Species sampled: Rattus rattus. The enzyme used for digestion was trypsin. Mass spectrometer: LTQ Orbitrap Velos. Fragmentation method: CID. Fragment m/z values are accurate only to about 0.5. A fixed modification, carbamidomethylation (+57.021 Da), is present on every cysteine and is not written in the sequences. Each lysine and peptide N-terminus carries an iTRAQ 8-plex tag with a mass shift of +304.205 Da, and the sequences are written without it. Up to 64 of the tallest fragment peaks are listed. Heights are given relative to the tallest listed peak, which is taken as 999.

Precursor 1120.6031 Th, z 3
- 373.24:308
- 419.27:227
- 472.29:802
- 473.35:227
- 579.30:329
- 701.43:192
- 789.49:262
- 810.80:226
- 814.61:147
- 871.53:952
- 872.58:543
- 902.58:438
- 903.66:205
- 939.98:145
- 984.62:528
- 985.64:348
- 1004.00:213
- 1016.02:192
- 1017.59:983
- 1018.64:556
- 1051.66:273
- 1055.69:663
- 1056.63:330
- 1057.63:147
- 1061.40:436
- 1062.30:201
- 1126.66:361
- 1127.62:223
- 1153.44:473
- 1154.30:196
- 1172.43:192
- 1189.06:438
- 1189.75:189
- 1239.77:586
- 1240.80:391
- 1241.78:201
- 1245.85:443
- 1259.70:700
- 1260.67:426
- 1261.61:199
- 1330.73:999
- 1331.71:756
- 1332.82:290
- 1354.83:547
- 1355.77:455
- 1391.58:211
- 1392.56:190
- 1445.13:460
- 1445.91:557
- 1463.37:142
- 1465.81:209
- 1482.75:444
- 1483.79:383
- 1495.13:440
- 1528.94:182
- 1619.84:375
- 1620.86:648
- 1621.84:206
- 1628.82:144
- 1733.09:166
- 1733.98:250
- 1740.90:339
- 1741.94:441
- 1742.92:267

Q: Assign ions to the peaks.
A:
- 373.24: y(3)+
- 419.27: b(1)+
- 472.29: y(4)+
- 473.35: y(4)+ isotope
- 579.30: b(2)+
- 701.43: y(6)+
- 789.49: b(4)+
- 810.80: y(15)++
- 814.61: y(7)+ or b(12)++
- 871.53: y(8)+
- 872.58: y(8)+ isotope
- 902.58: b(5)+
- 903.66: b(5)+ isotope
- 939.98: b(14)++
- 984.62: y(9)+
- 985.64: y(9)+ isotope
- 1004.00: b(15)++
- 1016.02: y(19)++
- 1017.59: b(6)+
- 1018.64: b(6)+ isotope
- 1055.69: y(10)+
- 1056.63: y(10)+ isotope
- 1061.40: b(16)++
- 1126.66: y(11)+
- 1127.62: y(11)+ isotope
- 1153.44: b(18)++
- 1172.43: y(22)++
- 1189.06: b(19)++
- 1239.77: y(12)+
- 1240.80: y(12)+ isotope
- 1259.70: b(8)+
- 1260.67: b(8)+ isotope
- 1330.73: b(9)+
- 1331.71: b(9)+ isotope
- 1354.83: y(13)+
- 1355.77: y(13)+ isotope
- 1391.58: y(26)++
- 1445.13: b(24)++
- 1465.81: y(14)-NH3+
- 1482.75: y(14)+
- 1483.79: y(14)+ isotope
- 1619.84: y(15)+
- 1733.09: y(16)+
- 1740.90: b(13)+
- 1741.94: b(13)+ isotope

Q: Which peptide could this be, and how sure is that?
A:
  NCPLIDLEAPSLLHQDLAALGINDVPTR, confident, 99%

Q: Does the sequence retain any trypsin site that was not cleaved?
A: Missed cleavages: none.